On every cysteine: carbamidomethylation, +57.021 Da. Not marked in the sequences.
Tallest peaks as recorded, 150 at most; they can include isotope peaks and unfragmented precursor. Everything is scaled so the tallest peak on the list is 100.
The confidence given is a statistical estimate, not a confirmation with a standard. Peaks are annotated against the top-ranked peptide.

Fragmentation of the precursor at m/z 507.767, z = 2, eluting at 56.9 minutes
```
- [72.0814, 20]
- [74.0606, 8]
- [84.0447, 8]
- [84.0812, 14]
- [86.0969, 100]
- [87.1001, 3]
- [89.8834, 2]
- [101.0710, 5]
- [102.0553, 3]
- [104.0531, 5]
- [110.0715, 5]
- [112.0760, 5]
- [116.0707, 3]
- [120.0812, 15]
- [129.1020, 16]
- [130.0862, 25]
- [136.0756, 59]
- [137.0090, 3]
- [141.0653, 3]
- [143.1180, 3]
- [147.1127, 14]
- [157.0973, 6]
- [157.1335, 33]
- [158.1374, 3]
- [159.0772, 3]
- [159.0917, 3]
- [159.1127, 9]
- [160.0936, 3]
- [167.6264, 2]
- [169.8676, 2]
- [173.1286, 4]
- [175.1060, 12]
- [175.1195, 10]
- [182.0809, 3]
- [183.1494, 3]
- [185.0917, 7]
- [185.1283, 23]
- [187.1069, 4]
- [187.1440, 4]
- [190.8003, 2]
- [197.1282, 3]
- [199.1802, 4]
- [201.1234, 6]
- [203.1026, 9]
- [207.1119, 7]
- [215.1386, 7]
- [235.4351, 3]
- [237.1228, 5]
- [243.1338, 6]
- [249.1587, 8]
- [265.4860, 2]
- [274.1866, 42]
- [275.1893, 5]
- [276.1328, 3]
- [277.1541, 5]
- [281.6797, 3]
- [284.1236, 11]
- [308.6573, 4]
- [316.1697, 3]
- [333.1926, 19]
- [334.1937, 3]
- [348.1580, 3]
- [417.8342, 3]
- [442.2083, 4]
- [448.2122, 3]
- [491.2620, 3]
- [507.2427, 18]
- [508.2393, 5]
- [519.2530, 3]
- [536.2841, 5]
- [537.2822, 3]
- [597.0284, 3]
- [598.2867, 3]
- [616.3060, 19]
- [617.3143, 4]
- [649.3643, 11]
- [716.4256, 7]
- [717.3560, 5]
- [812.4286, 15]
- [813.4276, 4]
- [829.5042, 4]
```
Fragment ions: immonium V = 72.0814 | a1+ = 74.0606 | immonium L/I = 86.0969 | immonium L/I isotope = 87.1001 | immonium F = 120.0812 | immonium Y = 136.0756 | a2+ = 175.1060 | y1+ = 175.1195 | b2-H2O+ = 185.0917 | b2+ = 203.1026 | int(YL-CO) = 249.1587 | y2+ = 274.1866 | y2+ isotope = 275.1893 | int(YL) = 277.1541 | b3-H2O+ = 348.1580 | y4-NH3+ = 519.2530 | y4+ = 536.2841 | y5+ = 649.3643 | y6+ = 812.4286 | y6+ isotope = 813.4276
Best match: TTYLFDVR (confidence 98%)
Modified residues: none; Chemical formula: C47H71N11O14; Matched intensity: 47%; Bond coverage: 5 of 7

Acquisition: Cleaved with trypsin. Acquisition details: instrument Q Exactive, fragmentation HCD.